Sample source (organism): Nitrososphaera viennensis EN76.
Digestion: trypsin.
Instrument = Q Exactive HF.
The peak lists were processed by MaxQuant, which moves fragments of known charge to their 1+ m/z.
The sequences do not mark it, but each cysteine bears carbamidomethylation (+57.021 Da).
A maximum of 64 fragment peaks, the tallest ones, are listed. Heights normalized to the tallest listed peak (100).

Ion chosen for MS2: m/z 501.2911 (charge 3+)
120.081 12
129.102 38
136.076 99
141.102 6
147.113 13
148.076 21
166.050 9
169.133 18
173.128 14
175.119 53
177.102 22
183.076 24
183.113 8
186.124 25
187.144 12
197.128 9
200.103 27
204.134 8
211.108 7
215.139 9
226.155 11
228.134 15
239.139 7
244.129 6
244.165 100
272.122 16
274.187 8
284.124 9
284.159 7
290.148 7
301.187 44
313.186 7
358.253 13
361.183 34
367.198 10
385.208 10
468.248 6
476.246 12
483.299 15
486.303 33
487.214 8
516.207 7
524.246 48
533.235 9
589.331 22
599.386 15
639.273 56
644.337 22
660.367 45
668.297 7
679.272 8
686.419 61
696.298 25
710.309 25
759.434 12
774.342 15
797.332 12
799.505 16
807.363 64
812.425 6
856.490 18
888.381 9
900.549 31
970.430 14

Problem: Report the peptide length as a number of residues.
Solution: Its length is 15 residues.

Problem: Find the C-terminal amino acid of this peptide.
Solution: That is lysine (K).

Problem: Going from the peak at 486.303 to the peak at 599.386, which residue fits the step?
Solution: The residue matching the gap of 113.083 is leucine or isoleucine (L/I), residue mass 113.084.

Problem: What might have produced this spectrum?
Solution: AQTSTITISIGKPGK
Confidence: very strong, 99%
Competing matches: -

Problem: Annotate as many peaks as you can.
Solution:
- y1-H2O, 129.102
- y1, 147.113
- b2-NH3, 183.076
- y2-H2O, 186.124
- b2, 200.103
- y2, 204.134
- b3-NH3, 284.124
- y3-NH3, 284.159
- y3, 301.187
- y5, 486.303
- y6, 599.386
- y7, 686.419
- y8, 799.505
- y9, 900.549

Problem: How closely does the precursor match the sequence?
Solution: +0.2 ppm, based on a calculated m/z of 501.2910.

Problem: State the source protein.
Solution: Uncharacterized protein (NVIE_016740, A0A060HS03), residues 582 to 596.

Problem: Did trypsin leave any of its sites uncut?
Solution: None.